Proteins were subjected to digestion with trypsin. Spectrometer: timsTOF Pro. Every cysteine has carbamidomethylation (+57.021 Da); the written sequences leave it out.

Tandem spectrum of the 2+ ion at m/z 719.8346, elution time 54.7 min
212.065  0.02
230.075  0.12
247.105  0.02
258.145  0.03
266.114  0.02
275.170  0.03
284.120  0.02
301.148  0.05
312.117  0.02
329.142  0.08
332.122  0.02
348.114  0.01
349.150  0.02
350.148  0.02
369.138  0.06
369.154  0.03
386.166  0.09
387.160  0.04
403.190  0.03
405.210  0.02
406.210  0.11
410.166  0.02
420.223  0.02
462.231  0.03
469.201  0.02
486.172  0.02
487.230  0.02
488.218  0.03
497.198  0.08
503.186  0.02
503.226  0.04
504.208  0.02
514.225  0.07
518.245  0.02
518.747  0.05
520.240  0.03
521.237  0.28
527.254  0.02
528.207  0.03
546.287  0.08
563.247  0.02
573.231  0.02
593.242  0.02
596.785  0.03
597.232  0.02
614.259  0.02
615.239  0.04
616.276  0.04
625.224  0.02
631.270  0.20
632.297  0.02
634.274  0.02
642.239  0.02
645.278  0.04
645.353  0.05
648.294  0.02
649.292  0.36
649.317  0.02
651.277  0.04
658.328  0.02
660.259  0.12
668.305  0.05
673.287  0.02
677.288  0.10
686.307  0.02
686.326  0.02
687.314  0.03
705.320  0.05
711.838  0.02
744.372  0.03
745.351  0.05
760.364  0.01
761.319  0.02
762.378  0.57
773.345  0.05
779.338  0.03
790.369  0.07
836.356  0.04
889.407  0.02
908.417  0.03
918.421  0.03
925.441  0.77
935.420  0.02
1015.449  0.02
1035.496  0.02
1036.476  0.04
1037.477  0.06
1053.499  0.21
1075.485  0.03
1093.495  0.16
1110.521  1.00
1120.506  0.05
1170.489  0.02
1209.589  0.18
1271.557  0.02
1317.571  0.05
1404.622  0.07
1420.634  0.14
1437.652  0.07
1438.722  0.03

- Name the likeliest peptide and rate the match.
  DNVGQYLQDMQK
Confidence in the match: secure, 99%
Competing matches: none in contention

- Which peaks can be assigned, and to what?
  212.065 (b2-H2O), 230.075 (b2), 258.145 (y2-NH3), 275.170 (y2), 301.148 (a3), 312.117 (b3-NH3), 329.142 (b3), 349.150 (GQY internal), 369.138 (b4-NH3), 386.166 (b4), 405.210 (QYL internal), 406.210 (y3), 462.231 (GQYL internal), 488.218 (LQDM internal), 497.198 (b5-NH3), 503.226 (y4-H2O), 504.208 (y4-NH3), 514.225 (b5), 518.245 (y8-H2O++), 520.240 (YLQD internal), 521.237 (y4), 527.254 (y8++), 596.785 (y10-NH3++), 649.292 (y5), 660.259 (b6-NH3), 677.288 (b6), 744.372 (y6-H2O), 745.351 (y6-NH3), 762.378 (y6), 773.345 (b7-NH3), 790.369 (b7), 908.417 (y7-NH3), 918.421 (b8), 925.441 (y7), 1015.449 (b9-H2O), 1035.496 (y8-H2O), 1036.476 (y8-NH3), 1053.499 (y8), 1093.495 (y9-NH3), 1110.521 (y9), 1209.589 (y10)

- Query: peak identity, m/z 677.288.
  The peak at m/z 677.288 is the ion b6, which here means the first 6 residues (DNVGQY), charge 1+.

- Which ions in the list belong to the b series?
  b2, b3, b4, b5, b6, b7 and b8.